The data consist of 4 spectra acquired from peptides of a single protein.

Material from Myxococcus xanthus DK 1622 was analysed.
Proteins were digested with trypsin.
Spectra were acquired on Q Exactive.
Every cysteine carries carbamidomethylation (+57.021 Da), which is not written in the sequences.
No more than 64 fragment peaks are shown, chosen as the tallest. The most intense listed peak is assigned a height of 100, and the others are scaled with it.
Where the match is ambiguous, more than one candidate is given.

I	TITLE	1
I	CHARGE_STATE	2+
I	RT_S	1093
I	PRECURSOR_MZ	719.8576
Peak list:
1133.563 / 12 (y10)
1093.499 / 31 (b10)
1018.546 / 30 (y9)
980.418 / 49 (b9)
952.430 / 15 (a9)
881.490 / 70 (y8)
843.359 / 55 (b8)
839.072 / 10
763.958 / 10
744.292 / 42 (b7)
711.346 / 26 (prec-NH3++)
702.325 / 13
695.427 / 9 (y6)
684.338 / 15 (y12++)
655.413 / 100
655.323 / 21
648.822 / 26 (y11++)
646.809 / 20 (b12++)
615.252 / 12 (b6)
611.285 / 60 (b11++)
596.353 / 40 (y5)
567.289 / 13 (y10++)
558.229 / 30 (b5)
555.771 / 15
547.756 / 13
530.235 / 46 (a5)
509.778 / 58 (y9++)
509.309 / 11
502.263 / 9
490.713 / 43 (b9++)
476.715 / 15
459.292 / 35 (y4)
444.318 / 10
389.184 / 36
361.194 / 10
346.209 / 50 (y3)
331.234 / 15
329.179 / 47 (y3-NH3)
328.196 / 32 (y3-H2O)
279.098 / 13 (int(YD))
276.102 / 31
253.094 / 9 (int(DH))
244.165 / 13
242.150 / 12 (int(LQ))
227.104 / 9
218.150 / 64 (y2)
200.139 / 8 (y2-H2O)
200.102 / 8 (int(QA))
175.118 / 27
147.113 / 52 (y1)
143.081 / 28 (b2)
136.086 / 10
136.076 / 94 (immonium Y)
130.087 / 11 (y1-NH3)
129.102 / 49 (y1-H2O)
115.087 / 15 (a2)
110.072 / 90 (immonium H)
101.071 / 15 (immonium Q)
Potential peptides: {"AAYDHGEVHLQAK": 0.99}

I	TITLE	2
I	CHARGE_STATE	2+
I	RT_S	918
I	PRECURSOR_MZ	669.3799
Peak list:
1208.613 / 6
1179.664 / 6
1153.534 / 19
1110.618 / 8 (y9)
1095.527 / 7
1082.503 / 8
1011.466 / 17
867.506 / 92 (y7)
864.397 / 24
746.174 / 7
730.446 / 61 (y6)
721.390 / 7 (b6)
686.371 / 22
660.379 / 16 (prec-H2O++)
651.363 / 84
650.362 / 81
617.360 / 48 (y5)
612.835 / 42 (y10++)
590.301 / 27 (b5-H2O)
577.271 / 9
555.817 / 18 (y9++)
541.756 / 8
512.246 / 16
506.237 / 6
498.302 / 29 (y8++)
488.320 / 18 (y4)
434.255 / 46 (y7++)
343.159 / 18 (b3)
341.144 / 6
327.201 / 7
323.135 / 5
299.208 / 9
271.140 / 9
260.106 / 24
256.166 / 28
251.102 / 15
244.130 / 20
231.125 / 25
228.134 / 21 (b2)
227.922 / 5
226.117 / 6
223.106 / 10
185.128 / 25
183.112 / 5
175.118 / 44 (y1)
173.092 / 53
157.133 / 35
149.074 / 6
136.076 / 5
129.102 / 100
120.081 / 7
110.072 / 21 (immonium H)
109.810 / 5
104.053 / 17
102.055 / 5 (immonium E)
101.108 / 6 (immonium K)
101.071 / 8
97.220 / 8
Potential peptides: {"INDKHIETIVR": 0.99}

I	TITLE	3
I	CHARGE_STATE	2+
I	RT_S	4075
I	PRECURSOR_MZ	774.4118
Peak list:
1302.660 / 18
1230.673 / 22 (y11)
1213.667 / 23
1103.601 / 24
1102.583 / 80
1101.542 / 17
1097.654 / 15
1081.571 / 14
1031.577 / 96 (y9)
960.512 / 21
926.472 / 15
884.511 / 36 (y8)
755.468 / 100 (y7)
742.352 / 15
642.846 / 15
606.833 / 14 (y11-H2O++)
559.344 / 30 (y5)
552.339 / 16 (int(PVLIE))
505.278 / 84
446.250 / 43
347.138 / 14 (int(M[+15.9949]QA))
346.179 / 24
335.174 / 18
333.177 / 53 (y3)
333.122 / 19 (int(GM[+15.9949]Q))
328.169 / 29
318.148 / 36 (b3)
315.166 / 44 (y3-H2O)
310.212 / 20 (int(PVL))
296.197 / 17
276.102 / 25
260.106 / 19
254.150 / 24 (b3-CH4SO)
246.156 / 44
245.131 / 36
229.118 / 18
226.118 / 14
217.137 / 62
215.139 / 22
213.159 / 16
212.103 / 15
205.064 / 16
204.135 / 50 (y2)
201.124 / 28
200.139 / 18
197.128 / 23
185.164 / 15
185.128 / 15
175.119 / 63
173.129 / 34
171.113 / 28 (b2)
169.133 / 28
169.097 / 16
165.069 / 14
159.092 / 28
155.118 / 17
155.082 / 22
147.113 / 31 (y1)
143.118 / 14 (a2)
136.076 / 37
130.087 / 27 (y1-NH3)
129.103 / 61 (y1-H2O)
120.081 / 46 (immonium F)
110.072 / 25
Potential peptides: {"LGM[+15.9949]QAFEPVLIEGK": 0.99}

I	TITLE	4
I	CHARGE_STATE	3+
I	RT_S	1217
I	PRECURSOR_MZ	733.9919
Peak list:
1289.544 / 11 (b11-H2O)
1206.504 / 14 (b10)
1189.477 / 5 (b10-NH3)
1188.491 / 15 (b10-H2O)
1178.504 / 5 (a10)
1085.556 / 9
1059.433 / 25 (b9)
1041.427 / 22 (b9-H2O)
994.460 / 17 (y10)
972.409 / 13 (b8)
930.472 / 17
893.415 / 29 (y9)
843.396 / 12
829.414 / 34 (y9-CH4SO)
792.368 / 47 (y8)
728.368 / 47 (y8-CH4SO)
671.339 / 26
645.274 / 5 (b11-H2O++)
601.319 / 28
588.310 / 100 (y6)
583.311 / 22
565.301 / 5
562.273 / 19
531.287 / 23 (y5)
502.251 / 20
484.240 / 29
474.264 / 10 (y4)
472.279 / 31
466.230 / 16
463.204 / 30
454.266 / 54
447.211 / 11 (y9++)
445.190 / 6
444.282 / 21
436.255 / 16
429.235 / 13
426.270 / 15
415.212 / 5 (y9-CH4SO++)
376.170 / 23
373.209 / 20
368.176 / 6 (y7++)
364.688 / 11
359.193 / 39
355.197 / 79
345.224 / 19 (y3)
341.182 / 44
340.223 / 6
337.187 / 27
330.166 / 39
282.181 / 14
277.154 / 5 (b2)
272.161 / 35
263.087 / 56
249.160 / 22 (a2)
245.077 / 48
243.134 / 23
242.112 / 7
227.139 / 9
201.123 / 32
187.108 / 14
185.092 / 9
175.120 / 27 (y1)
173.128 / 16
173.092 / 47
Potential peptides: {"LYQEHGEDSFTTGM[+15.9949]GGEAVR": 0.99}

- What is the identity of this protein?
  DNA-directed RNA polymerase subunit beta' (rpoC, Q1D7U2).

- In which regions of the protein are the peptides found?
  LYQEHGEDSFTTGMGGEAVR (168-187), LGMQAFEPVLIEGK (433-446), AAYDHGEVHLQAK (536-548), INDKHIETIVR (1239-1249).

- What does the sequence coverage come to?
  4% of the sequence (58 out of 1403 residues).